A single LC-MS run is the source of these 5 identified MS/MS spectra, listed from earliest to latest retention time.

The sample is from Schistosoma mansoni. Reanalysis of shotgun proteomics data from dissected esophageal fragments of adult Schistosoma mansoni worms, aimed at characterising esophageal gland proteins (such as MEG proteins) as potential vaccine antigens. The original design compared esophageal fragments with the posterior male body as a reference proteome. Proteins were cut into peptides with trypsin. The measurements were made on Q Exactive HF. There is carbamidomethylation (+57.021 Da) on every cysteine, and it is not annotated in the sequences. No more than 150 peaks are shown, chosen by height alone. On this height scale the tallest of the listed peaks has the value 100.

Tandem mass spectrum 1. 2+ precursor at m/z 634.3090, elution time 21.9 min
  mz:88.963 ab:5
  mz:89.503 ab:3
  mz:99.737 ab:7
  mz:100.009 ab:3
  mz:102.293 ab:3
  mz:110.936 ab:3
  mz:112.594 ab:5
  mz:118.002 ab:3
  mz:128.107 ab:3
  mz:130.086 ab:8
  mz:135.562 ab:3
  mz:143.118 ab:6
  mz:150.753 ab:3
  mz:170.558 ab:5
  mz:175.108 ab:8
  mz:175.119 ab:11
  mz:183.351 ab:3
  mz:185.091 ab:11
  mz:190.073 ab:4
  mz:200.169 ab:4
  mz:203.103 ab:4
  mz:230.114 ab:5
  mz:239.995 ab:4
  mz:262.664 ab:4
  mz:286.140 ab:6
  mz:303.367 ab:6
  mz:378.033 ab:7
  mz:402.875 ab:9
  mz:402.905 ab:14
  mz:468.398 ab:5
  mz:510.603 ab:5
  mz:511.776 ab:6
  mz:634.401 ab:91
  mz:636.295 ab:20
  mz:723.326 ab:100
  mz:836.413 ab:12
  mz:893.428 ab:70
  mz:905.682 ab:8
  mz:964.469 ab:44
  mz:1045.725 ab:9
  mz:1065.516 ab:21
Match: TTTAGISGESSTR (0.99)
Elemental formula: C49H86N16O23; Intensity explained: 56%; Bond coverage: 7 of 12; Protein match: Putative cop9 signalosome complex subunit (A0A3Q0KN54); Organism: Schistosoma mansoni
Ion assignments: 175.108 -> a2, 175.119 -> y1, 185.091 -> b2-H2O, 203.103 -> b2, 230.114 -> TAG internal, 286.140 -> b3-H2O, 636.295 -> y6, 723.326 -> y7, 836.413 -> y8, 893.428 -> y9, 964.469 -> y10, 1065.516 -> y11

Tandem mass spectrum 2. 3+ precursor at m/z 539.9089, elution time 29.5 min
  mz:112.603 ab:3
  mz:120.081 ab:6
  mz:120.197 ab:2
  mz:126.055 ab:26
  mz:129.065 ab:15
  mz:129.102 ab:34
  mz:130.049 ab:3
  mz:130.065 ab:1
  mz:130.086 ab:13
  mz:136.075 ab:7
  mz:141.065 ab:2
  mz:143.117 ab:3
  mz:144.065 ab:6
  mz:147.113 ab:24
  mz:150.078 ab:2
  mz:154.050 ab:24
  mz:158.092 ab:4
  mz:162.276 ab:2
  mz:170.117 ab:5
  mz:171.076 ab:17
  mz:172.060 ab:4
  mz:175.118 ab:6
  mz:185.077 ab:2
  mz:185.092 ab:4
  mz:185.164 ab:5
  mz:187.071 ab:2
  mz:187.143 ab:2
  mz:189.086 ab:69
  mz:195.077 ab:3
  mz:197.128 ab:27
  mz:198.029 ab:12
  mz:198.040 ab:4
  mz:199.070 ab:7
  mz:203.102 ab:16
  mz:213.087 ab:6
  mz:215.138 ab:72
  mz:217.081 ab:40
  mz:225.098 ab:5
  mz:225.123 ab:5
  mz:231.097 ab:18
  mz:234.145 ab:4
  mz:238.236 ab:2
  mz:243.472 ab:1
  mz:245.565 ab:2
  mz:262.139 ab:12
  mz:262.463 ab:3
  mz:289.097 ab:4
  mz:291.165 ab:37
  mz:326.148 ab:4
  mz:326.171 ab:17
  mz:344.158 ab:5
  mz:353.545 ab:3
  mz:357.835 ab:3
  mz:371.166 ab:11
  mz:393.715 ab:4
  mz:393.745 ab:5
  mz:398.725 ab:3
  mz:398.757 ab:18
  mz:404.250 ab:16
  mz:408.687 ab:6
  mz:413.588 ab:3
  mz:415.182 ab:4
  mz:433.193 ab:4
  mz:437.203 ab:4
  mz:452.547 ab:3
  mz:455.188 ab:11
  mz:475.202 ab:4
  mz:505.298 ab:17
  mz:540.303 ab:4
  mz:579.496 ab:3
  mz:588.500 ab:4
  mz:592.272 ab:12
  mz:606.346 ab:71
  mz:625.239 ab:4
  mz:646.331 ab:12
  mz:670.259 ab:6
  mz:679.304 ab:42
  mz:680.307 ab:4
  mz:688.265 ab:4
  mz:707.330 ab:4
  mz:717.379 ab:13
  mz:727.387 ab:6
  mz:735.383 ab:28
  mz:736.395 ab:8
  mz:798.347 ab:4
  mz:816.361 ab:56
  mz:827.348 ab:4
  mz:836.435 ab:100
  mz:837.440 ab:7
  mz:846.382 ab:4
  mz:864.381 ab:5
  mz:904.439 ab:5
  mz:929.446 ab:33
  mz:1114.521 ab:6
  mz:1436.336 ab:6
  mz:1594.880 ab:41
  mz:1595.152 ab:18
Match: SEESANAIHSSGWDK (0.99)
Elemental formula: C67H100N20O27; Intensity explained: 30%; Bond coverage: 8 of 14; Protein match: HECT-type E3 ubiquitin transferase (A0A3Q0KSC8); Organism: Schistosoma mansoni
Ion assignments: 129.102 -> y1-H2O, 130.086 -> y1-NH3, 147.113 -> y1, 189.086 -> a2, 199.070 -> b2-H2O, 217.081 -> b2, 262.139 -> y2, 344.158 -> SANA internal, 408.687 -> y7^2, 592.272 -> y5, 679.304 -> y6, 680.307 -> y6 M+1, 798.347 -> y7-H2O, 816.361 -> y7, 929.446 -> y8, 1114.521 -> y10
Probably mixed in: EITETTIGSK (2+), giving 234.145 -> y2, 291.165 -> y3, 404.250 -> y4, 505.298 -> y5, 606.346 -> y6, 735.383 -> y7, 836.435 -> y8

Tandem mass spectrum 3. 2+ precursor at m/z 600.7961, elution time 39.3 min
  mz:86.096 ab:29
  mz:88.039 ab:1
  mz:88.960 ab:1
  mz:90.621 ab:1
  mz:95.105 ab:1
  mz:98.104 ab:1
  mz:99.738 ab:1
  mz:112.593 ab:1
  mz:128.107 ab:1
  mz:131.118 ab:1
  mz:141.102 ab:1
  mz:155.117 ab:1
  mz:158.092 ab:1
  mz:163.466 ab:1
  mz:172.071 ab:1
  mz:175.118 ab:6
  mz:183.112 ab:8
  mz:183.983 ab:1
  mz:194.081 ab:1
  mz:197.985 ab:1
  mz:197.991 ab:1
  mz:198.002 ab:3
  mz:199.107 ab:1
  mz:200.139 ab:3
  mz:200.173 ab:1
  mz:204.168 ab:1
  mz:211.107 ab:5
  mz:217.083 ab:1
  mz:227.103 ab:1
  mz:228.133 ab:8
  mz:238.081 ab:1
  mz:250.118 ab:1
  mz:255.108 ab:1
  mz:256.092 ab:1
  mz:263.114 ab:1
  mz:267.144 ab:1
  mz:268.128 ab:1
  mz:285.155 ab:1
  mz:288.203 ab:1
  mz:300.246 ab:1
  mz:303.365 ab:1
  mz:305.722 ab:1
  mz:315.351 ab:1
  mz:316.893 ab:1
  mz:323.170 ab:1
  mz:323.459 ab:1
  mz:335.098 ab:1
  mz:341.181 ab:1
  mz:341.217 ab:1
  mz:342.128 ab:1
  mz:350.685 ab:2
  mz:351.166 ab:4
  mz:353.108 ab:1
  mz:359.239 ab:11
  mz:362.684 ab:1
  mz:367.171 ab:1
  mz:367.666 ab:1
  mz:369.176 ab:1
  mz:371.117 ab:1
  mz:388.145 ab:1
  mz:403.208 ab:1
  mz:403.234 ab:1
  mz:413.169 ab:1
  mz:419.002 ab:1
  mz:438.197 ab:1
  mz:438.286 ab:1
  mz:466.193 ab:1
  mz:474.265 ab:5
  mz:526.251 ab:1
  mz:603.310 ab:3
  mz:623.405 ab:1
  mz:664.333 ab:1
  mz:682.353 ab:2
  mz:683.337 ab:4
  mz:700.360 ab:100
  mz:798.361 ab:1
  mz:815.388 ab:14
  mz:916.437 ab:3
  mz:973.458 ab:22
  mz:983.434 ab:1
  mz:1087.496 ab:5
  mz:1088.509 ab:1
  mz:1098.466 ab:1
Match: LNGTDPEDALR (0.99)
Elemental formula: C49H81N15O20; Intensity explained: 84%; Bond coverage: 10 of 10; Protein match: Myosin regulatory light chain, putative (G4LUD9); Organism: Schistosoma mansoni
Ion assignments: 86.096 -> immonium L/I, 88.039 -> immonium D, 158.092 -> y1-NH3, 172.071 -> NG internal, 175.118 -> y1, 199.107 -> PE-CO internal, 200.139 -> a2, 211.107 -> b2-NH3, 217.083 -> TD internal, 227.103 -> PE internal, 228.133 -> b2, 267.144 -> b3-H2O, 268.128 -> b3-NH3, 285.155 -> b3, 288.203 -> y2, 342.128 -> DPE internal, 350.685 -> y6^2, 359.239 -> y3, 369.176 -> b4-NH3, 388.145 -> NGTD internal, 413.169 -> PEDA internal, 474.265 -> y4, 526.251 -> PEDAL internal, 603.310 -> y5, 682.353 -> y6-H2O, 683.337 -> y6-NH3, 700.360 -> y6, 798.361 -> y7-NH3, 815.388 -> y7, 916.437 -> y8, 973.458 -> y9, 1087.496 -> y10, 1088.509 -> y10 M+1

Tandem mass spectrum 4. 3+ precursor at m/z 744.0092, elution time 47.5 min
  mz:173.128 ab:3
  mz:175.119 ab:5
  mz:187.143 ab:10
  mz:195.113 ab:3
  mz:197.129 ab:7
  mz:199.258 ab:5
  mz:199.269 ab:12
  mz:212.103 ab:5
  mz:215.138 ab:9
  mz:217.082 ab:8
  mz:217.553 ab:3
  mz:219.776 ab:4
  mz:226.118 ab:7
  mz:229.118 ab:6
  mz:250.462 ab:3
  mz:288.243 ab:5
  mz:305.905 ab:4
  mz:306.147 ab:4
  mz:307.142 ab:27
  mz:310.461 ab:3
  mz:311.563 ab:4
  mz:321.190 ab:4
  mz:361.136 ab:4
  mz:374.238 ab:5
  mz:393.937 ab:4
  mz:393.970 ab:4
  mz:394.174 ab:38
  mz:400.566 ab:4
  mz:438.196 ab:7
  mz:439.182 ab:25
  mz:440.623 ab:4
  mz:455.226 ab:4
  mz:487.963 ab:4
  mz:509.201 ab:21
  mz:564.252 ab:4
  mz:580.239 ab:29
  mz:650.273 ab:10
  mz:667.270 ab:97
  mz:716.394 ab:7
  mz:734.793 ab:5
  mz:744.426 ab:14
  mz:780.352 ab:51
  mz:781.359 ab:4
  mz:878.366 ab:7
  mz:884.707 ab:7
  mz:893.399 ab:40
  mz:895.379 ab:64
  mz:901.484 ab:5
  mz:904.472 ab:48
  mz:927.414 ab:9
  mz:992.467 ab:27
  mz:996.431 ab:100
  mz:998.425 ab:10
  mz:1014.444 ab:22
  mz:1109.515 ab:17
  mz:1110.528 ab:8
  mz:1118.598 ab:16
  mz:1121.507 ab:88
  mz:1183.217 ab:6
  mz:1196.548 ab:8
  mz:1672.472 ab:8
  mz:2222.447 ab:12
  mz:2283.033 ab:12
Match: DKPNPPEDVEITDLSADSCK (0.99)
Elemental formula: C92H148N24O38S; Intensity explained: 71%; Bond coverage: 12 of 19
Ion assignments: 187.143 -> IT-CO internal, 195.113 -> PP internal, 197.129 -> IT-H2O internal, 212.103 -> PN internal, 215.138 -> IT internal, 217.082 -> TD internal, 226.118 -> b2-H2O, 229.118 -> VE internal, 307.142 -> y2, 361.136 -> SADS internal, 394.174 -> y3, 438.196 -> b4-NH3, 439.182 -> PPED internal, 455.226 -> b4, 509.201 -> y4, 580.239 -> y5, 650.273 -> PNPPED internal, 667.270 -> y6, 780.352 -> y7, 781.359 -> y7 M+1, 893.399 -> b8, 895.379 -> y8, 992.467 -> b9, 996.431 -> y9, 1109.515 -> y10, 1110.528 -> y10 M+1, 1121.507 -> b10

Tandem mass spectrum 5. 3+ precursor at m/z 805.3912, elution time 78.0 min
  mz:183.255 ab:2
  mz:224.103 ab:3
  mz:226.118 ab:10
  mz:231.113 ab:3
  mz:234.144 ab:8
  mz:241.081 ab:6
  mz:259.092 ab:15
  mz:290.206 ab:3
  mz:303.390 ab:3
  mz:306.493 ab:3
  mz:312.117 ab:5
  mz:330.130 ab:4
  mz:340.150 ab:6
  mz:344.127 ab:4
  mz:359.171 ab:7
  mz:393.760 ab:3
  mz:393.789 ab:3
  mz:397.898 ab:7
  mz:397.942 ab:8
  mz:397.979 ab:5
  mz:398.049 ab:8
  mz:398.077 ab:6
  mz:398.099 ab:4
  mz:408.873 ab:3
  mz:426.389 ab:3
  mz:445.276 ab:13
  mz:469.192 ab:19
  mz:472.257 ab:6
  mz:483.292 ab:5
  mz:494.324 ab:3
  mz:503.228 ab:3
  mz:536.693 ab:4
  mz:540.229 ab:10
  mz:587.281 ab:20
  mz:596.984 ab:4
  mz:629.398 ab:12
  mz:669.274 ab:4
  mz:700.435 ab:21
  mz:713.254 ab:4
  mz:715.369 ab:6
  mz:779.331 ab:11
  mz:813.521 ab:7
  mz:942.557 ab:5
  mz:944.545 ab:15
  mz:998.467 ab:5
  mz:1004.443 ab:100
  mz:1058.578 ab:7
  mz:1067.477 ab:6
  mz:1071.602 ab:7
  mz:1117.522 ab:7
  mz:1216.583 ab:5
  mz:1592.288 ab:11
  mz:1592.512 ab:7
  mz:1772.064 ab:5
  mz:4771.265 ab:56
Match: FTYPFNIDSIVLPQCNAAESK (0.90)
Elemental formula: C109H164N26O34S; Intensity explained: 34%; Bond coverage: 6 of 20; Protein match: Putative synaptophysin/synaptoporin (G4VJM9); Organism: Schistosoma mansoni
Ion assignments: 231.113 -> b2-H2O, 234.144 -> y2, 359.171 -> PFN internal, 472.257 -> PFNI internal, 587.281 -> PFNID internal, 779.331 -> y7, 998.467 -> b8, 1004.443 -> y9, 1067.477 -> b9-H2O, 1117.522 -> y10, 1216.583 -> y11